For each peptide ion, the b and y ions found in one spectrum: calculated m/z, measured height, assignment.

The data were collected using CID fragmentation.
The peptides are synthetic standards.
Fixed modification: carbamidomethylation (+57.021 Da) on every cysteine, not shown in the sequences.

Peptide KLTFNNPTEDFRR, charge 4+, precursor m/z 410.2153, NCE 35
160.1010 1 y3+++
166.1137 1 y2++
172.1206 1 b3++
175.1190 3 y1+
239.6479 100 y3++
241.4575 1 y5+++
242.1863 3 b2+
275.1401 1 y6+++
297.1613 1 y4++
302.6763 10 b5++
307.4910 30 y7+++
331.2201 1 y2+
343.2340 7 b3+
345.5053 11 y8+++
359.6978 28 b6++
361.6826 3 y5++
383.5196 3 y9+++
412.2065 1 y6++
432.5424 3 y10+++
460.7329 79 y7++
466.2250 4 y11+++
478.2885 1 y3+
488.5808 1 b12+++
490.3024 7 b4+
517.7543 13 y8++
574.7758 1 y9++
580.7828 8 b10++
593.3154 1 y4+
604.3453 6 b5+
648.3100 1 y10++
654.3170 1 b11++
718.3882 4 b6+
722.3580 1 y5+
732.3675 1 b12++
755.3759 1 y12++
815.4410 1 b7+
916.4887 1 b8+
920.4584 1 y7+

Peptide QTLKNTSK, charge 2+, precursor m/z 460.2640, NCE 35
147.1128 13 y1+
225.1214 3 y4++
230.1135 1 b2+
234.1448 9 y2+
236.1499 1 b4++
289.1689 1 y5++
293.1714 2 b5++
335.1925 3 y3+
343.1976 1 b3+
345.7109 100 y6++
387.2112 5 b7++
396.2347 7 y7++
449.2354 6 y4+
471.2926 3 b4+
577.3304 2 y5+
585.3355 2 b5+
686.3832 21 b6+
690.4145 16 y6+
773.4152 28 b7+
791.4622 11 y7+

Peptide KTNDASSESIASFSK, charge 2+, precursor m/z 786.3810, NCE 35
230.1499 2 b2+
234.1448 4 y2+
344.1928 4 b3+
370.2029 4 y7++
381.2133 19 y3+
417.1854 3 b8++
459.2198 38 b4+
468.2453 31 y4+
478.2402 2 y9++
517.2435 2 b10++
530.2569 10 b5+
539.2824 40 y5+
557.2748 3 y11++
596.2780 6 b12++
617.2889 10 b6+
652.3665 12 y6+
704.3210 11 b7+
713.3282 11 b14++
722.3336 27 y14++
739.3985 39 y7+
833.3635 11 b8+
868.4411 15 y8+
920.3956 8 b9+
955.4731 42 y9+
1033.4796 22 b10+
1042.5051 73 y10+
1104.5167 23 b11+
1113.5422 100 y11+
1191.5488 18 b12+
1228.5692 19 y12+
1338.6172 20 b13+
1342.6121 29 y13+
1425.6492 27 b14+
1443.6598 49 y14+

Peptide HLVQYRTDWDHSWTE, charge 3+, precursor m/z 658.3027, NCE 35
249.1081 16 y2+
251.1503 33 b2+
321.1739 1 b5++
330.1428 15 y5++
350.2187 5 b3+
399.2245 8 b6++
435.1874 8 y3+
449.7483 2 b7++
478.2773 7 b4+
480.6960 1 y7++
507.2618 48 b8++
522.2195 4 y4+
538.2094 3 y8++
588.7333 16 y9++
600.3015 29 b9++
641.3406 38 b5+
657.8149 1 b10++
659.2784 1 y5+
726.3444 61 b11++
748.3155 9 y11++
769.8604 74 b12++
774.3053 6 y6+
797.4417 4 b6+
812.3448 17 y12++
861.8790 100 y13++
862.9000 83 b13++
898.4894 2 b7+
913.4239 53 b14++
918.4210 44 y14++
960.3846 13 y7+
1013.5163 7 b8+
1075.4116 1 y8+
1176.4592 1 y9+
1199.5956 2 b9+
1314.6226 9 b10+
1332.5603 1 y10+
1495.6237 1 y11+